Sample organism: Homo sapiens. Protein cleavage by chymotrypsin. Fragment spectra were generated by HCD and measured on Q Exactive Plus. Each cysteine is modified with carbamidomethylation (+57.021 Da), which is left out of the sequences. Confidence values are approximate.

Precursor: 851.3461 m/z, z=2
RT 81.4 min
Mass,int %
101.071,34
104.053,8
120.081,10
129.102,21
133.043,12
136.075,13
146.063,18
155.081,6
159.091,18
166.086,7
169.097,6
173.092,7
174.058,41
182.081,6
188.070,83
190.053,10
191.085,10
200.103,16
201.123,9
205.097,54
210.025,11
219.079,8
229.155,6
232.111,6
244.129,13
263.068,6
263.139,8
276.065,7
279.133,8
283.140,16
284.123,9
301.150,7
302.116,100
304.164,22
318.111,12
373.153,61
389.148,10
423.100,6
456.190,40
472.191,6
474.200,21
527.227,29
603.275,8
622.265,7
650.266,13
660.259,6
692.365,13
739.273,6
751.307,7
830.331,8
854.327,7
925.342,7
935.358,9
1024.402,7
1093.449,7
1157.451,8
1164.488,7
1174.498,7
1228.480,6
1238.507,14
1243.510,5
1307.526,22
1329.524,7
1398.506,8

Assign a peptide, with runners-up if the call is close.
(ac)-MQATADSTKM(ox)DCVW (prob. 99%)

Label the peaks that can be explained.
imm. Q 101.07, imm. M 104.05, imm. C(cam) 133.04, a1 146.06, int(AT-H2O) 155.08, imm. W 159.09, int(AT) 173.09, b1 174.06, int(QA) 200.10, y1 205.10, int(ATA) 244.13, int(M(ox)D) 263.07, int(DC) 276.07, int(QAT-H2O) 283.14, int(QAT) 301.15, b2 302.12, y2 304.16, b3 373.15, int(M(ox)DC) 423.10, b4-H2O 456.19, b4 474.20, b5-H2O 527.23, b6 660.26, b8-H2O 830.33, y9 1157.45, y10-CH4SO 1164.49, b11-CH4SO 1174.50, y10 1228.48, b11 1238.51, y11 1329.52, b12 1398.51

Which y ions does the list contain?
y1, y2, y9, y10 and y11.

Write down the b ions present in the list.
b1, b2, b3, b4, b6, b11 and b12.